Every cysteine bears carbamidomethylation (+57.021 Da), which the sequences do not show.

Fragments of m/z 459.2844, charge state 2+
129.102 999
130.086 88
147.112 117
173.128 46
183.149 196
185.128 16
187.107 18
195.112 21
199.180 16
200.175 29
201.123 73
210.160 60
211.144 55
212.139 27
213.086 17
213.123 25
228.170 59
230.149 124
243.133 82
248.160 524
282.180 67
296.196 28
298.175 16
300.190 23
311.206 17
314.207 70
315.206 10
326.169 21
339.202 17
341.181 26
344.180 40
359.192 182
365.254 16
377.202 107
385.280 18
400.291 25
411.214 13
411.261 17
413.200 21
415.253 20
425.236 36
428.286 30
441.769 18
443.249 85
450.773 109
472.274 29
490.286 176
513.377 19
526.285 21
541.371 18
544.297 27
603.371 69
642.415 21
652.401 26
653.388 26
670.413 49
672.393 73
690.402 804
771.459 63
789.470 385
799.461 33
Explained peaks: 129.102 (y1-H2O), 130.086 (y1-NH3), 147.112 (y1), 173.128 (int(SI-CO)), 187.107 (int(VS)), 200.175 (a2), 201.123 (int(SI)), 210.160 (b2-H2O), 211.144 (b2-NH3), 228.170 (b2), 230.149 (y2-H2O), 243.133 (int(IE)), 248.160 (y2), 282.180 (int(VSI-H2O)), 296.196 (int(SII-H2O)), 298.175 (b3-NH3), 300.190 (int(VSI)), 314.207 (int(SII)), 315.206 (b3), 326.169 (int(IET-H2O)), 344.180 (int(IET)), 359.192 (y3-H2O), 377.202 (y3), 400.291 (a4), 411.261 (b4-NH3), 428.286 (b4), 443.249 (int(SIIE)), 450.773 (precursor-NH3(2+)), 472.274 (y4-H2O), 490.286 (y4), 513.377 (a5), 541.371 (b5), 603.371 (y5), 642.415 (a6), 652.401 (b6-H2O), 653.388 (b6-NH3), 670.413 (b6), 672.393 (y6-H2O), 690.402 (y6), 771.459 (b7), 789.470 (y7)
Best hit: KVSIIETK - 0.99
Modified residues: none; Chemical formula: C41H76N10O13; Calculated mass: 916.5593 Da; Bond coverage: 7 of 7; Neutral mass: 916.554 Da; Residues whose order the peaks leave open: none

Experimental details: The origin of the sample is Homo sapiens. Protein cleavage by trypsin. Fragmentation by HCD.